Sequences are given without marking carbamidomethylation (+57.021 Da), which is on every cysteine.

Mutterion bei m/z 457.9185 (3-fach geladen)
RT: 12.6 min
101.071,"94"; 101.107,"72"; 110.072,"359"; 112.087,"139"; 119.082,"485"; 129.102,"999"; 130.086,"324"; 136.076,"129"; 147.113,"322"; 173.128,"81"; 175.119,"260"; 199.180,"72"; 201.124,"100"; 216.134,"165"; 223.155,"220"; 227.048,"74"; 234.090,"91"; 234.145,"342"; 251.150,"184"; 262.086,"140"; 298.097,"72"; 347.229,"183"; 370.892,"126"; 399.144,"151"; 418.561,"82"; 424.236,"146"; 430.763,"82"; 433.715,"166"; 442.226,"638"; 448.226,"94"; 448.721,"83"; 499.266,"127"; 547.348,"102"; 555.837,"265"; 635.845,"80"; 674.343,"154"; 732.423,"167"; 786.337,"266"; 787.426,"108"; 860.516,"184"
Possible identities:
* TCHIKGQSIISK - secure
Modifications: only the fixed ones
Formula: C58H102N18O18S
Source protein: Fibrous sheath-interacting protein 2 (FSIP2, Q5CZC0)
Location: 614-625
Stretches of unproven order: G6-Q7, S8-I9
Matched peaks:
101.071,"94" Imm-Q; 101.107,"72" Imm-K; 110.072,"359" Imm-H; 112.087,"139" ?; 119.082,"485" ?; 129.102,"999" y1-H2O; 130.086,"324" y1-NH3; 136.076,"129" ?; 147.113,"322" y1; 173.128,"81" ?; 175.119,"260" ?; 199.180,"72" ?; 201.124,"100" ?; 216.134,"165" y2-H2O; 223.155,"220" ?; 227.048,"74" ?; 234.090,"91" a2; 234.145,"342" y2; 251.150,"184" ?; 262.086,"140" b2; 298.097,"72" ?; 347.229,"183" y3; 370.892,"126" y10^3; 399.144,"151" b3; 418.561,"82" ?; 424.236,"146" y11^3; 430.763,"82" y8^2; 433.715,"166" ?; 442.226,"638" ?; 448.226,"94" ?; 448.721,"83" ?; 499.266,"127" ?; 547.348,"102" y5; 555.837,"265" y10^2; 635.845,"80" y11^2; 674.343,"154" ?; 732.423,"167" y7; 786.337,"266" ?; 787.426,"108" ?; 860.516,"184" y8

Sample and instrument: The origin of the sample is Homo sapiens. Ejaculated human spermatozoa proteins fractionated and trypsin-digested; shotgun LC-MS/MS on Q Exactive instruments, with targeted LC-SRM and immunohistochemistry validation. Conditions of this sample: material: ejaculated spermatozoa. Proteins were proteolysed with trypsin. Fragmentation: HCD.